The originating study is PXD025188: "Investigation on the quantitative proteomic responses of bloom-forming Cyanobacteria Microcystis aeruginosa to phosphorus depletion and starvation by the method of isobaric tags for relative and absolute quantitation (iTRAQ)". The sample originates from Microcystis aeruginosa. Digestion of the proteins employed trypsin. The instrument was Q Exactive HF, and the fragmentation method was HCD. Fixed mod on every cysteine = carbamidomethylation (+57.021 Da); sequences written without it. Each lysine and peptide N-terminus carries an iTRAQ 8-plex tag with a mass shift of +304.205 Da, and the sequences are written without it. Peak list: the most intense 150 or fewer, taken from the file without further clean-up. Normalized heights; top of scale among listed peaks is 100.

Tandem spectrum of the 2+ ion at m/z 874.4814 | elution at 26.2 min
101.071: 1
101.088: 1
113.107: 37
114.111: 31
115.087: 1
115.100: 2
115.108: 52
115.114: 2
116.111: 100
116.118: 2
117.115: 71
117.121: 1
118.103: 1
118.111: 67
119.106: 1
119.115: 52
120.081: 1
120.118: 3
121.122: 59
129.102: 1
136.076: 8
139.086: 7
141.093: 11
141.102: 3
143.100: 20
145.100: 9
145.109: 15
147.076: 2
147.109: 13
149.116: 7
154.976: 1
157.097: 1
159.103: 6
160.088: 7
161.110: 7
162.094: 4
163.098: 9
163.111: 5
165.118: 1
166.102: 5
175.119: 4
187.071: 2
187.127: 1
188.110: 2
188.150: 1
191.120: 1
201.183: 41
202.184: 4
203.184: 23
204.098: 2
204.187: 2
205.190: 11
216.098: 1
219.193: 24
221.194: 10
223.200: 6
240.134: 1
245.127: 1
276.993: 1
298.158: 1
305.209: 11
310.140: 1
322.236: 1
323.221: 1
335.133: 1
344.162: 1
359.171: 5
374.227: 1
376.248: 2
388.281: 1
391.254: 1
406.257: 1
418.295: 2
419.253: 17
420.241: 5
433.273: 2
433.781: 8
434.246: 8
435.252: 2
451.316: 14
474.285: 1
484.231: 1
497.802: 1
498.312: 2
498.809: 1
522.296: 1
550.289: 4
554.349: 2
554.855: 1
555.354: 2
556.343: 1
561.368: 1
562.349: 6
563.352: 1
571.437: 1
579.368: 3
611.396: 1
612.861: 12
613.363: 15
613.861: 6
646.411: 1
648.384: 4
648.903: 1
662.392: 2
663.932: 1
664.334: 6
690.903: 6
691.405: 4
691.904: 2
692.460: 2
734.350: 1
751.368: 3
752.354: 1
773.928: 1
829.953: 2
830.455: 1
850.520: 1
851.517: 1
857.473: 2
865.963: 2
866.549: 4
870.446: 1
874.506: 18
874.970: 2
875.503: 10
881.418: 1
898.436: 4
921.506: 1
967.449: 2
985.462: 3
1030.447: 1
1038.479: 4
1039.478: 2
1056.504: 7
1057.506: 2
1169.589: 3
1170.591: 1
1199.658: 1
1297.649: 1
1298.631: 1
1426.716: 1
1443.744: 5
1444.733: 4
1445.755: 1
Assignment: NMNSFSAIQK - 99%
Modified residues: only the fixed ones
Calculated mass: 1746.9548 Da
Matched intensity: 56%
Backbone bonds with an ion: 9 of 9
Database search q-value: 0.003
Source protein: Aspartyl/glutamyl-tRNA(Asn/Gln) amidotransferase subunit B (gatB, B0JN51)
Position in protein: 229-238
Organism: Microcystis aeruginosa
Precursor neutral mass: 1746.948 Da
Order taken from the database: none
Assignments:
| m/z | ion |
|---|---|
| 451.32 | y1 |
| 579.37 | y2 |
| 692.46 | y3 |
| 850.52 | y5 |
| 419.25 | b1 |
| 550.29 | b2 |
| 664.33 | b3 |
| 751.37 | b4 |
| 898.44 | b5 |
| 985.46 | b6 |
| 1056.50 | b7 |
| 1169.59 | b8 |
| 1297.65 | b9 |
| 562.35 | y2-NH3 |
| 734.35 | b4-NH3 |
| 881.42 | b5-NH3 |
| 967.45 | b6-H2O |
| 1038.48 | b7-H2O |
| 391.25 | a1 |
| 522.30 | a2 |
| 870.45 | a5 |
| 865.96 | prec-NH3 2+ |
| 101.07 | imm Q |
| 305.21 | whole tag |
| 113.11 | reporter ion |
| 114.11 | reporter ion |
| 115.11 | reporter ion |
| 115.11 | reporter ion |
| 116.11 | reporter ion |
| 116.12 | reporter ion |
| 117.12 | reporter ion |
| 117.12 | reporter ion |
| 118.10 | reporter ion |
| 118.11 | reporter ion |
| 119.11 | reporter ion |
| 119.12 | reporter ion |
| 120.12 | reporter ion |
| 121.12 | reporter ion |
| 563.35 | y2-NH3 13C |
| 851.52 | y5 13C |
| 1039.48 | b7-H2O 13C |
| 1057.51 | b7 13C |
| 1170.59 | b8 13C |